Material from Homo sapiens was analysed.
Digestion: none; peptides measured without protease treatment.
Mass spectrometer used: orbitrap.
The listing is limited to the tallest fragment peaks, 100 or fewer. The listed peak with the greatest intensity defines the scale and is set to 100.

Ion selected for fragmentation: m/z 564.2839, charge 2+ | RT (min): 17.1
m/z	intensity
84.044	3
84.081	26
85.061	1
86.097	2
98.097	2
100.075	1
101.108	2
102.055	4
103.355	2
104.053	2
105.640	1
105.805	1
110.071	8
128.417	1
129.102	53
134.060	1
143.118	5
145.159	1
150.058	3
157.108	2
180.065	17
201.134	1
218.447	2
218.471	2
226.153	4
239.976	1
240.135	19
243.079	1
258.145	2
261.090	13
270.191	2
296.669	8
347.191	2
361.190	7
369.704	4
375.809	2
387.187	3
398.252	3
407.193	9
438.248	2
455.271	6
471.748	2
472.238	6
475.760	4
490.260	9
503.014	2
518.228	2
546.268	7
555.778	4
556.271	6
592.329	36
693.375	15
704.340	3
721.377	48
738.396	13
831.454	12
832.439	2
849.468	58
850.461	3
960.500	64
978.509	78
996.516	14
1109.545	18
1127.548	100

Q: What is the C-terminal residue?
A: That is methionine (M).

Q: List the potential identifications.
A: RLQGHEKEM (prob. 0.99)

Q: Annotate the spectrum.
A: 84.044 = immonium E-H2O, 84.081 = immonium K-NH3, 86.097 = immonium L/I, 101.108 = immonium K, 102.055 = immonium E, 104.053 = immonium M, 110.071 = immonium H, 150.058 = y1, 240.135 = int(EK-H2O), 258.145 = int(EK), 261.090 = y2-H2O, 270.191 = b2, 296.669 = b5++, 361.190 = b6++, 387.187 = int(EKE), 398.252 = b3, 407.193 = y3, 438.248 = b4-NH3, 455.271 = b4, 518.228 = y4-H2O, 592.329 = b5, 693.375 = a6, 704.340 = b6-NH3, 721.377 = b6, 831.454 = b7-H2O, 832.439 = b7-NH3, 849.468 = b7, 960.500 = b8-H2O, 978.509 = b8

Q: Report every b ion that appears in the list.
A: b2, b3, b4, b5, b6, b7 and b8.

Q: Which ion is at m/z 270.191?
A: You are looking at b2 at m/z 270.191, which corresponds to the first 2 residues (RL), charge 1+.

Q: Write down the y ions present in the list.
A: y1 and y3.

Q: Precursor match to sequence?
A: Theory gives m/z 564.2849; the error is then -1.8 ppm.